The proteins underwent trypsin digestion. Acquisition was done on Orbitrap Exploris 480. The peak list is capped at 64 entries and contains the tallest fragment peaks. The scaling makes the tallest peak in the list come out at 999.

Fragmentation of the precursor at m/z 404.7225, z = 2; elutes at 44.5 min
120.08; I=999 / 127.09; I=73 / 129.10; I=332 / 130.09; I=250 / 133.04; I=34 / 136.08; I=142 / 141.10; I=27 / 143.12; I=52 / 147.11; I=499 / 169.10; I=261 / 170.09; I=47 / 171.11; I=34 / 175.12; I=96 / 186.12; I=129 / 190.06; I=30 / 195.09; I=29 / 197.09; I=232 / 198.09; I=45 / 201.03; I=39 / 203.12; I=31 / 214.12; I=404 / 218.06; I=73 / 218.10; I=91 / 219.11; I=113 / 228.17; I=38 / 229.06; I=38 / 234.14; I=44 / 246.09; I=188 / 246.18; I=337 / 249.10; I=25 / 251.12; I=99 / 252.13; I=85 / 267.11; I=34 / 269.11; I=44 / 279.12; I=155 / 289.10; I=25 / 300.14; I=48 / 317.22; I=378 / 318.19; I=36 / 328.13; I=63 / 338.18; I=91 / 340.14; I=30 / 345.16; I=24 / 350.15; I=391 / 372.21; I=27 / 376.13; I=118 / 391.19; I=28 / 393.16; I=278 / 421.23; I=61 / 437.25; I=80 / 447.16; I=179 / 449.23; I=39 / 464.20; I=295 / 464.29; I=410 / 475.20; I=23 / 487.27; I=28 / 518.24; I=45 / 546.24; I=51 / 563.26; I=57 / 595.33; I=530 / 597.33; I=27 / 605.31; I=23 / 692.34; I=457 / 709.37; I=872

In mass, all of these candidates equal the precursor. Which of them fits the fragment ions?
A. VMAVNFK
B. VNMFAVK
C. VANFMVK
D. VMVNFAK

Pick B, VNMFAVK. Matching b and y ions: 2 for A, 9 for B, 5 for C and 2 for D.

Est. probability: 99%
Marked peaks: 147.11 [y1], 246.18 [y2], 317.22 [y3], 464.29 [y4], 595.33 [y5], 709.37 [y6], 214.12 [b2], 345.16 [b3], 563.26 [b5], 129.10 [y1-H2O], 130.09 [y1-NH3], 228.17 [y2-H2O], 692.34 [y6-NH3], 197.09 [b2-NH3], 328.13 [b3-NH3], 475.20 [b4-NH3], 546.24 [b5-NH3], 186.12 [a2], 143.12 [int(AV-CO)], 171.11 [int(AV)], 218.10 [int(NM-CO)], 219.11 [int(FA)], 246.09 [int(NM)], 251.12 [int(MF-CO)], 279.12 [int(MF)], 350.15 [int(MFA)], 393.16 [int(NMF)], 464.20 [int(NMFA)], 120.08 [imm. F]